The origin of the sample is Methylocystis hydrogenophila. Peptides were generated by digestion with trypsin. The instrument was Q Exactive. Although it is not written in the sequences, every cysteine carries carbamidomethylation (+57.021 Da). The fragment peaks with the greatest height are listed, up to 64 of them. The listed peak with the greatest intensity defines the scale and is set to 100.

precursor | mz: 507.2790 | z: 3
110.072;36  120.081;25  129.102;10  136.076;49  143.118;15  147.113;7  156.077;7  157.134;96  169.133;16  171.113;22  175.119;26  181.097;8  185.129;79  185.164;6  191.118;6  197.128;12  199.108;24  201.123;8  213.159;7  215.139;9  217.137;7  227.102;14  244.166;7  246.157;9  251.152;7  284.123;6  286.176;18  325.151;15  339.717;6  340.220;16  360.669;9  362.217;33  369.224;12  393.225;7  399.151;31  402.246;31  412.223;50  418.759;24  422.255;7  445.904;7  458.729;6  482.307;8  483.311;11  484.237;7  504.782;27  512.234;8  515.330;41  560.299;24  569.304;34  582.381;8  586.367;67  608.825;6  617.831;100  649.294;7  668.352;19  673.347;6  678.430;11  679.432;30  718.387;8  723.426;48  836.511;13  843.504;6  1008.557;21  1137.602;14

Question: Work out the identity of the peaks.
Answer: {"175.119": "y1 +R", "246.157": "y2 +A", "402.246": "y4 +GV", "515.330": "y5 +L", "586.367": "y6 +A", "723.426": "y7 +H", "362.217": "y7 2+", "836.511": "y8 +I", "418.759": "y8 2+", "1008.557": "y10 +GD", "504.782": "y10 2+", "1137.602": "y11 +E", "617.831": "y12 2+ +P", "412.223": "y12 3+", "668.352": "y13 2+ +T", "445.904": "y13 3+", "185.129": "b2 +AL", "286.176": "b3 +T", "560.299": "y11-H2O 2+", "608.825": "y12-H2O 2+", "458.729": "b9-H2O 2+", "157.134": "a2", "143.118": "LG-CO internal", "171.113": "LG internal", "181.097": "TP-H2O internal", "197.128": "LT-H2O internal", "199.108": "TP internal", "215.139": "LT internal", "227.102": "PE internal", "251.152": "IH internal", "284.123": "PEG internal", "399.151": "PEGD internal", "512.234": "PEGDI internal", "649.294": "PEGDIH internal", "110.072": "imm. H"}

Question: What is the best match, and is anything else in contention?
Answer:
  ALTPEGDIHALGVAR, probability 0.99